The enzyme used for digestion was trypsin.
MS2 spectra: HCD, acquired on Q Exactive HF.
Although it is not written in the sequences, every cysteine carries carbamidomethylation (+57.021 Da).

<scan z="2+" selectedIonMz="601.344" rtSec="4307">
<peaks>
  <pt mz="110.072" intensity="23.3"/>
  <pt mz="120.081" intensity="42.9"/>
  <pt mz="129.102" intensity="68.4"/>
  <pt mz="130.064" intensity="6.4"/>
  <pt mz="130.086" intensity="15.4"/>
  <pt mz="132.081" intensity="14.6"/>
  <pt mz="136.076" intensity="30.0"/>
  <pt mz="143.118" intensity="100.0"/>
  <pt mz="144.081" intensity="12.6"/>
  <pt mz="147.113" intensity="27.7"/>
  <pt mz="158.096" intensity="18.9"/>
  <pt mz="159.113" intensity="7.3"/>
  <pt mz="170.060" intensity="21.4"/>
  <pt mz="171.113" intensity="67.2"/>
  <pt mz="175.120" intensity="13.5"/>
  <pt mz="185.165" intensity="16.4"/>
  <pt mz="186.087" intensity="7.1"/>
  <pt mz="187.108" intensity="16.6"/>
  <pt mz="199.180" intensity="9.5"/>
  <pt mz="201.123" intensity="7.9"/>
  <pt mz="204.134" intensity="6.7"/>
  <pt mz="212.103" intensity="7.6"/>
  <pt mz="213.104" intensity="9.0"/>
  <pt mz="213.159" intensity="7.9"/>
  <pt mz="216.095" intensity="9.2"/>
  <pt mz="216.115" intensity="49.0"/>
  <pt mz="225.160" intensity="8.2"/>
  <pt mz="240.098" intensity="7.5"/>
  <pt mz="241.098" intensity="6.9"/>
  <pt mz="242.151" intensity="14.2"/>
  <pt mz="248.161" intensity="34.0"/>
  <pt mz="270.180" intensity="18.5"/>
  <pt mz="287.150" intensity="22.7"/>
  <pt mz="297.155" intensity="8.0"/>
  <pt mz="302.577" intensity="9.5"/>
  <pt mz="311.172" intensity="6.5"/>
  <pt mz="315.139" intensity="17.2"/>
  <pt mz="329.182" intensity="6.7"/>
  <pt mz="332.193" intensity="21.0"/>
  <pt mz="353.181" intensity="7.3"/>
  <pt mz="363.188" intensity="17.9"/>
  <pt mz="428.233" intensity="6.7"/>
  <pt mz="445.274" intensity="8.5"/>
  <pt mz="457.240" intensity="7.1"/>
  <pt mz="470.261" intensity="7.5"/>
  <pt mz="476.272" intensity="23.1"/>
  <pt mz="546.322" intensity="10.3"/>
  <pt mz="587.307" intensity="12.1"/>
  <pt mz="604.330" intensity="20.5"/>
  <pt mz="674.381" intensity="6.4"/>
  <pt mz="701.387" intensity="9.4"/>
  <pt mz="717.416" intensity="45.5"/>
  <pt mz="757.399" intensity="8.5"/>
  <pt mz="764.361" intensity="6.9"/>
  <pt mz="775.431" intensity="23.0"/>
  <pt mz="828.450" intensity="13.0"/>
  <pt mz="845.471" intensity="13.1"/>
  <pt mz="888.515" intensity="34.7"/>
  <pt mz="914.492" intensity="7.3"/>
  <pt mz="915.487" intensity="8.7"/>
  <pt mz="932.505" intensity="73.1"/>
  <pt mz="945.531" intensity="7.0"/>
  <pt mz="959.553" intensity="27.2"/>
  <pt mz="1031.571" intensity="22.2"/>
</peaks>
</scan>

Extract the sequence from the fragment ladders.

From precursor m/z 601.344 and charge 2+, the neutral mass comes to 1200.673 Da.

In the y series, reading runs from the C-terminus and begins at water plus a proton (19.018):
y1 147.113: +128.095 = K
y2 248.161: +101.048 = T
y3 363.188: +115.027 = D
y4 476.272: +113.084 = L/I
y5 604.330: +128.058 = Q
y6 717.416: +113.086 = L/I
y7 845.471: +128.055 = Q
y8 932.505: +87.034 = S
y9 1031.571: +99.066 = V
From the last y ion up to MH+: 170.11 = a gap (could be A + V, or G + L/I, in either order)

Take a proton (1.007) as the start and read the b series from the N-terminus:
b2 171.113: +170.106 = a gap (could be A + V, or G + L/I, in either order)
b3 270.180: +99.067 = V

Partial sequence: [170.106]VSQLQLDTK. L stands for leucine or isoleucine, which have the same mass.

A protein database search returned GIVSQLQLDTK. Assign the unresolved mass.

170.106 Da is GI, whose residues add up to 170.106.
The whole peptide comes to 1200.671 Da, against 1200.673 measured.

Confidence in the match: 0.99
Peaks accounted for: a2+ = 143.118, y8+ = 932.505, y1-H2O+ = 129.102, b2+ = 171.113, y6+ = 717.416, y2+ = 248.161, y1+ = 147.113, y4+ = 476.272, y9+ = 1031.571, y5+ = 604.330, b3+ = 270.180, y3+ = 363.188, int(VS) = 187.108, int(IV-CO) = 185.165, y1-NH3+ = 130.086, int(QL) = 242.151, y7+ = 845.471, y7-NH3+ = 828.450, y5-NH3+ = 587.307, y8-NH3+ = 915.487, int(IV) = 213.159, int(LQLD) = 470.261, int(VS-CO) = 159.113, y8-H2O+ = 914.492, int(SQLQ) = 457.240, int(SQL) = 329.182, int(SQL-H2O) = 311.172